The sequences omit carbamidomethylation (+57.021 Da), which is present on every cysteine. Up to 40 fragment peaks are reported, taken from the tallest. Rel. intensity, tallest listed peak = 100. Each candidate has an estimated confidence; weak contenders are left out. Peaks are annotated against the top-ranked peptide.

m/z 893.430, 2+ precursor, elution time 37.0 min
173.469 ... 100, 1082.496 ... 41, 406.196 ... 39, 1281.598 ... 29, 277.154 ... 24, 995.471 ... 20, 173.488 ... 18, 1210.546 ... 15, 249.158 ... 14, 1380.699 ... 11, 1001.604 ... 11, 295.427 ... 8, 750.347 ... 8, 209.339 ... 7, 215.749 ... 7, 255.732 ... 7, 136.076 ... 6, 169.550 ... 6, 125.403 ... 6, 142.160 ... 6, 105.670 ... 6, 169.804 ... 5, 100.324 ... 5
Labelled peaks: 995.471 (y8); 1082.496 (y9 +S); 1210.546 (y10 +Q); 1281.598 (y11 +A); 277.154 (b2 +LY); 406.196 (b3 +E); 249.158 (a2); 136.076 (Y immonium)
Candidate peptides:
  LYEVAQSDYENEVVK, probability 0.90
Mods: none
Molecular formula: C79H120N18O29
Calculated monoisotopic mass: 1784.8469 Da
Share of listed intensity explained: 47%
From protein: Nuclear pore complex associated protein (nup211, B6K7D7)
Position in protein: 1073-1087
Protein's organism: Schizosaccharomyces japonicus

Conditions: In terms of species, the sample is from Schizosaccharomyces japonicus. Cells lysed in RIPA buffer; biotinylated proteins captured on streptavidin beads, trypsin-digested, desalted on SOLAµ plates; label-free nanoLC-MS/MS (Easy-nLC 1200, 60-min C18 gradient) on Orbitrap Fusion; MaxQuant search. Sample details: material: vegetative cells; genotype: Pab2-TurboID fusion; treatment: bait: Pab2-TurboID proximity labeling; extract: streptavidin enrichment of biotinylated proteins. Proteolysis was carried out with trypsin. The fragmentation method was HCD, and the measurements were made on Orbitrap Fusion.